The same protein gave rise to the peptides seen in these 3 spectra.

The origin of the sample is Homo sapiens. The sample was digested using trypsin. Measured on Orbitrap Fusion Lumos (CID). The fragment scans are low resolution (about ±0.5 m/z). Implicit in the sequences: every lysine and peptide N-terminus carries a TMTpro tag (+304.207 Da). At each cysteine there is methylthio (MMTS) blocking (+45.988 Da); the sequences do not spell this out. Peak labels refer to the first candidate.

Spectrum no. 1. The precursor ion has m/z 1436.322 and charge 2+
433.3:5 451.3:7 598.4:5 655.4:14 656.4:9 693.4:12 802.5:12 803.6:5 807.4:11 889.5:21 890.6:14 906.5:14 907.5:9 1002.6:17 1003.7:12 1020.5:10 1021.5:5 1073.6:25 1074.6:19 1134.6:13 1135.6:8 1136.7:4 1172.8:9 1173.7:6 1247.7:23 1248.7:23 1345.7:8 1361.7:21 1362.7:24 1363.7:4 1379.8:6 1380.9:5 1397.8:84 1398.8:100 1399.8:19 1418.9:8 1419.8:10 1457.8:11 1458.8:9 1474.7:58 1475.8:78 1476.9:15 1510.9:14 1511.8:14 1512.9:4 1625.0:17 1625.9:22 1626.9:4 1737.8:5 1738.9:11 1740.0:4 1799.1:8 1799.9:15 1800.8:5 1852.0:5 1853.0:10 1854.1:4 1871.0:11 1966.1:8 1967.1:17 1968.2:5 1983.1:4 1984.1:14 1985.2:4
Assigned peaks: 451.3 -> y1+ +K; 598.4 -> y2+ +F; 655.4 -> y3+ +G; 802.5 -> y4+ +F; 1073.6 -> y7+ +ALS; 1172.8 -> y8+ +V; 1397.8 -> y10+ +PQ; 1510.9 -> y11+ +L; 1625.0 -> y12+ +N; 693.4 -> b3+ +QIF; 807.4 -> b4+ +N; 906.5 -> b5+ +V; 1020.5 -> b6+ +N; 1134.6 -> b7+ +N; 1247.7 -> b8+ +L; 1361.7 -> b9+ +N; 1474.7 -> b10+ +L; 1799.1 -> b13+ +PQV; 1983.1 -> b15+ +AL; 1379.8 -> y10-H2O+; 1457.8 -> b10-NH3+; 1853.0 -> b14-NH3+; 889.5 -> y5+ or b5-NH3+; 1002.6 -> y6+ or b6-H2O+; 803.6 -> y4+ 13C; 907.5 -> b5+ 13C; 1021.5 -> b6+ 13C; 1074.6 -> y7+ 13C; 1135.6 -> b7+ 13C; 1173.7 -> y8+ 13C; 1248.7 -> b8+ 13C; 1458.8 -> b10-NH3+ 13C; 1511.8 -> y11+ 13C; 1854.1 -> b14-NH3+ 13C
Ranking: {"QIFNVNNLNLPQVALSFGFK": "99%"}

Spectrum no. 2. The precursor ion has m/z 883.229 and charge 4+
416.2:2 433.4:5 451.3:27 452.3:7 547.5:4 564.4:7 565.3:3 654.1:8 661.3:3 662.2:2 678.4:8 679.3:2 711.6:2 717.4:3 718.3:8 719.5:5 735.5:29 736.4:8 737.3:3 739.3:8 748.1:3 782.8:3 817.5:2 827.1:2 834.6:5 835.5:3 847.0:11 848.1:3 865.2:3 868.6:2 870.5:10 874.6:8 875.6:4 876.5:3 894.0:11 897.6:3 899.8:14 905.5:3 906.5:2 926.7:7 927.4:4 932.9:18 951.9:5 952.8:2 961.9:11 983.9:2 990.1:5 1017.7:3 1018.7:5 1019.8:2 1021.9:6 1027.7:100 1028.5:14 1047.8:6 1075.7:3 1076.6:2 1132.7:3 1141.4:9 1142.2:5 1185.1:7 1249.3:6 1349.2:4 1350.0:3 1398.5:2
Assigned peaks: 451.3 -> y1+ +K; 564.4 -> y2+ +I; 678.4 -> y3+ +N; 735.5 -> y4+ +G; 834.6 -> y5+ +V; 905.5 -> y6+ +A; 748.1 -> y12++; 983.9 -> y16++; 1027.7 -> y17++ +S; 847.0 -> b10++; 961.9 -> b12++ +TQ; 1141.4 -> b16++; 717.4 -> y4-H2O+; 817.5 -> y5-NH3+; 452.3 -> y1+ 13C; 565.3 -> y2+ 13C; 679.3 -> y3+ 13C; 736.4 -> y4+ 13C; 835.5 -> y5+ 13C
Ranking: {"QKPMNVGLSETQNGGMSQEAVGNIK": "99%"}

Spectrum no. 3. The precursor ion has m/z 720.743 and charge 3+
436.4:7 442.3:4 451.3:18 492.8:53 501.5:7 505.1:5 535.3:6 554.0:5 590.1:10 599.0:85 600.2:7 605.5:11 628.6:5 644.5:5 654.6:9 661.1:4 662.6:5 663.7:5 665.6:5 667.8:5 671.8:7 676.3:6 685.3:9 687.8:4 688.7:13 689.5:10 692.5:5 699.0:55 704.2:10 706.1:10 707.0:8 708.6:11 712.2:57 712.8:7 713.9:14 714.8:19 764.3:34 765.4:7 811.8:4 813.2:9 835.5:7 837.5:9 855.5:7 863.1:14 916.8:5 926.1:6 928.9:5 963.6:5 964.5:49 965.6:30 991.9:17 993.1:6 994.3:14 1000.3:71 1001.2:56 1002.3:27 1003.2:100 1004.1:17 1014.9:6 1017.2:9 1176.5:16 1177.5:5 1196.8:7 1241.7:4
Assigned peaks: 451.3 -> y1+ +K; 492.8 -> y3++ +TK; 1196.8 -> y5+ +PD; 599.0 -> y5++; 699.0 -> y7++ +AE; 863.1 -> y10++ +VND; 436.4 -> b1+ +M; 535.3 -> b2+ +V; 764.3 -> b4+ +ND; 835.5 -> b5+ +A; 964.5 -> b6+ +E; 1176.5 -> b8+ +PD; 855.5 -> b10++ +TK; 654.6 -> y6-H2O++; 714.8 -> prec-H2O+++; 765.4 -> b4+ 13C; 965.6 -> b6+ 13C; 1177.5 -> b8+ 13C
Ranking: {"MVNDAEPDTKK": "99%"}

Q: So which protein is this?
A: ATP-dependent RNA helicase DDX18 (DDX18, Q9NVP1).

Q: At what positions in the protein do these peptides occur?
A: QKPMNVGLSETQNGGMSQEAVGNIK (58-82), MVNDAEPDTKK (117-127), QIFNVNNLNLPQVALSFGFK (597-616).

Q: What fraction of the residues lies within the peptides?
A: In residues: 56 of 670, or 8%.